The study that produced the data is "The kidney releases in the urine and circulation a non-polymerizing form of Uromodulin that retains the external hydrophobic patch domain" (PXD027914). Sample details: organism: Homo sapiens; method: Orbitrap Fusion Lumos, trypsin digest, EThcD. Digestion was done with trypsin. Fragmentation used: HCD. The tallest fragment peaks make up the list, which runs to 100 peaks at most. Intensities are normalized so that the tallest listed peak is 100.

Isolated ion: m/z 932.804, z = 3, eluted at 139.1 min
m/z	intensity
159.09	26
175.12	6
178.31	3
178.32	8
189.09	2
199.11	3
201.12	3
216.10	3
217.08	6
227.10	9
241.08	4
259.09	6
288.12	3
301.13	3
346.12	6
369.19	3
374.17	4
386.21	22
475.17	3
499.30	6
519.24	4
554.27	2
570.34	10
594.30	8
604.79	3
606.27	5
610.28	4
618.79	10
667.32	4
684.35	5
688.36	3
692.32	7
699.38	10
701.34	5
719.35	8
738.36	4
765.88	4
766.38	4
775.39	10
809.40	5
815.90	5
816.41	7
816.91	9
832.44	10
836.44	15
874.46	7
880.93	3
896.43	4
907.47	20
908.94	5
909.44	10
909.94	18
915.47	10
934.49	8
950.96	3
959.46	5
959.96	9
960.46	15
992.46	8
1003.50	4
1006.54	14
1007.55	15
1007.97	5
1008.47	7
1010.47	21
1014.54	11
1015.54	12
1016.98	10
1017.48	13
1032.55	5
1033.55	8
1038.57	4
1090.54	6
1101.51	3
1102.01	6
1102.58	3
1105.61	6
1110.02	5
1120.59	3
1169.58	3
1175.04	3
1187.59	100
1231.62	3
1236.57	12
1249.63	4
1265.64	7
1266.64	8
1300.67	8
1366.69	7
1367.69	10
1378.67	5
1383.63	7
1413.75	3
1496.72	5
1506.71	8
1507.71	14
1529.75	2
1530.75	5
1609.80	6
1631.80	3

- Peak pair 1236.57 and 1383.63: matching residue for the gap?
  The distance between the peaks is 147.06, which fits the residue mass of phenylalanine (F), 147.07.

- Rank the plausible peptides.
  {"DIAMHVAASNPEFLLPSEVSAEAIER": "very high"}

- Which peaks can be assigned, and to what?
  {"y1": 175.12, "a2": 201.12, "SAE internal": 288.12, "PEF internal": 374.17, "b11++": 554.27, "y11++": 594.30, "b12-NH3++": 610.28, "b12++": 618.79, "b6": 667.32, "y6": 688.36, "b13++": 692.32, "b7": 738.36, "y7": 775.39, "b8": 809.40, "y15-H2O++": 836.44, "y8": 874.46, "b9": 896.43, "b10-H2O": 992.46, "y9": 1003.50, "b10": 1010.47, "y10": 1090.54, "y11-H2O": 1169.58, "y11": 1187.59, "b12": 1236.57, "y12": 1300.67, "b13": 1383.63, "y13": 1413.75, "b14": 1496.72, "b15": 1609.80}

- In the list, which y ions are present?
  y1, y6, y7, y8, y9, y10, y11, y12 and y13.

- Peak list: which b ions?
  b6, b7, b8, b9, b10, b11, b12, b13, b14 and b15.